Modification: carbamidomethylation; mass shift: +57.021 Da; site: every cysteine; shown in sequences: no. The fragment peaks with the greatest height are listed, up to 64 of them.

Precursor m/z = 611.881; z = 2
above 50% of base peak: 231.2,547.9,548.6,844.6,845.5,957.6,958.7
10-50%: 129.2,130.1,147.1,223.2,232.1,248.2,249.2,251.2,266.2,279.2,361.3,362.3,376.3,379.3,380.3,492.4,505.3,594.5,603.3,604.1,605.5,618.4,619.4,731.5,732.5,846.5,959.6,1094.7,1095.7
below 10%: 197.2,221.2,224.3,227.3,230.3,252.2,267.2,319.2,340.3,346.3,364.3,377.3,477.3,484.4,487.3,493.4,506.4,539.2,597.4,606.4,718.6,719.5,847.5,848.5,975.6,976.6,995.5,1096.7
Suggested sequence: KHILIIEGATK
Certainty: 99%
Runners-up: none in contention
Modifications: none
Elemental formula: C56H99N15O15
Monoisotopic mass: 1221.7445 Da
Bond coverage: 10 of 10
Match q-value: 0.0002
Stretches of unproven order: none
Fragment ions: 147.1 = y1; 319.2 = y3; 376.3 = y4; 505.3 = y5; 618.4 = y6; 731.5 = y7; 844.6 = y8; 957.6 = y9; 1094.7 = y10; 547.9 = y10²⁺; 266.2 = b2; 379.3 = b3; 492.4 = b4; 605.5 = b5; 718.6 = b6; 975.6 = b9; 129.2 = y1-H2O; 230.3 = y2-H2O; 231.2 = y2-NH3; 487.3 = y5-H2O; 361.3 = b3-H2O; 248.2 = y2 or b2-H2O; 539.2 = b10²⁺ or y10-H2O²⁺; 603.3 = prec-H2O²⁺; 377.3 = y4+i; 380.3 = b3+i; 493.4 = b4+i; 506.4 = y5+i; 606.4 = b5+i; 619.4 = y6+i; 976.6 = b9+i; 1095.7 = y10+i

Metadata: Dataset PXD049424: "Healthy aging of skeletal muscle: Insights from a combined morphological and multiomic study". The sample material stems from Homo sapiens. Recorded for this sample: material: skeletal muscle biopsy; clinical group: healthy (no neuromuscular disorder); extract: whole tissue protein lysate, tryptic digest. The sample was digested using trypsin. The spectra come from Orbitrap Fusion Lumos, and fragmentation was by HCD. Expect fragment mass errors of up to 0.5 m/z.